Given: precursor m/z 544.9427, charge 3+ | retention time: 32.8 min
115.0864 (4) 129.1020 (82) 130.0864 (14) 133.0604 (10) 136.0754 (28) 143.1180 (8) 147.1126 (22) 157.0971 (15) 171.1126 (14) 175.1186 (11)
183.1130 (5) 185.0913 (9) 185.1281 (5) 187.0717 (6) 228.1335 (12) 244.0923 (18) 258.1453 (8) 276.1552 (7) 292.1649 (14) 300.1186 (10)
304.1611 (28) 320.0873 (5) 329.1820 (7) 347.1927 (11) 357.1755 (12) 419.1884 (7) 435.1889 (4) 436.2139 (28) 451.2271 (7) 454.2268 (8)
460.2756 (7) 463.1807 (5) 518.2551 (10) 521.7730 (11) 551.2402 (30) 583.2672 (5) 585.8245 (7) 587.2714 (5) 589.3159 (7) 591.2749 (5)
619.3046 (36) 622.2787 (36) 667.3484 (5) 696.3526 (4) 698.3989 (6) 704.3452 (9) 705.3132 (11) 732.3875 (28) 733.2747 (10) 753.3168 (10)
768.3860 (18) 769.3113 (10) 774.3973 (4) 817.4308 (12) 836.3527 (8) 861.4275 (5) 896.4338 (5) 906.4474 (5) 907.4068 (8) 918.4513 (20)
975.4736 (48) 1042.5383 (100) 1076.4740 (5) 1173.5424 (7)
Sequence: PSDYKPQLDEIAEK (0.99)
Modifications: none
Chemical formula: C72H113N17O26
Calculated monoisotopic mass: 1631.8043 Da
Share of listed intensity explained: 48%
Cleavages seen: 12 of 13
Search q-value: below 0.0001
From protein: Uncharacterized protein (SMACR_02627, A0A8S9A701)
Residues: 19-32
Peptide ends: one end was not made by the enzyme
Annotation:
147.1126  y1
276.1552  y2
347.1927  y3
460.2756  y4
589.3159  y5
704.3452  y6
817.4308  y7
1042.5383  y9
521.7730  y9(2+)
585.8245  y10(2+)
667.3484  y11(2+)
768.3860  y13(2+)
185.0913  b2
300.1186  b3
463.1807  b4
591.2749  b5
1173.5424  b10
587.2714  b10(2+)
129.1020  y1-H2O
130.0864  y1-NH3
258.1453  y2-H2O
329.1820  y3-H2O
157.0971  a2
435.1889  a4
357.1755  int QLD
454.2268  int PQLD
583.2672  int PQLDE
696.3526  int PQLDEI
136.0754  Imm-Y

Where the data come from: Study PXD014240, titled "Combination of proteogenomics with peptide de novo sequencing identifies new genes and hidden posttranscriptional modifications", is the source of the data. Organism: Sordaria macrospora. Experimental condition: strain: R19027 (wild type); genotype: wild type; genome: PRJNA391581; material: mycelium; time: 7 days; medium: BMM liquid medium; method: trypsin digestion, pH 8. Proteins were cut into peptides with trypsin.